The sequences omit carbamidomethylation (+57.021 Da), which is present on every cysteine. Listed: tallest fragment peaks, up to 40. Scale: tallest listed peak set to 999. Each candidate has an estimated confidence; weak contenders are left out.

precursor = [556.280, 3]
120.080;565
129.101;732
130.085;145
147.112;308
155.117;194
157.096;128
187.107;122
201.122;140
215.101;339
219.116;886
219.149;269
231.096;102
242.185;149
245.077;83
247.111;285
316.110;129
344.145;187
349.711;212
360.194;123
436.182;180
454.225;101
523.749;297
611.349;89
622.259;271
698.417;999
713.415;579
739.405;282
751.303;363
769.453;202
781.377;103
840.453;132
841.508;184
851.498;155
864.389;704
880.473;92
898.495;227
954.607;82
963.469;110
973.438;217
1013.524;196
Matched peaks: [(147.11, "y1"), (611.35, "y5"), (739.41, "y7"), (840.45, "y8"), (129.10, "y1-18"), (130.09, "y1-17"), (219.15, "a2"), (120.08, "immonium F")]
Interpretation: FVQM(+15.99)GFTTGAEVHVK (0.90)
PTMs: oxidation on M4 | Elemental formula: C75H115N19O22S | Calculated mass: 1665.8185 Da | Bonds covered: 4 of 14 | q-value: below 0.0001 | Source protein: DNA repair protein RAD51 homolog (rad-51, Q95Q25) | Position in protein: 135-149

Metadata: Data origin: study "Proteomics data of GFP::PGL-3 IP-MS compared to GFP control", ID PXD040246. Organism(s): Caenorhabditis elegans. Sample details: material: embryos; treatment: heat stress (26 °C); extract: GFP-Trap immunoprecipitation. Proteins were subjected to digestion with trypsin. Spectra from Orbitrap Exploris 480, fragmentation method HCD.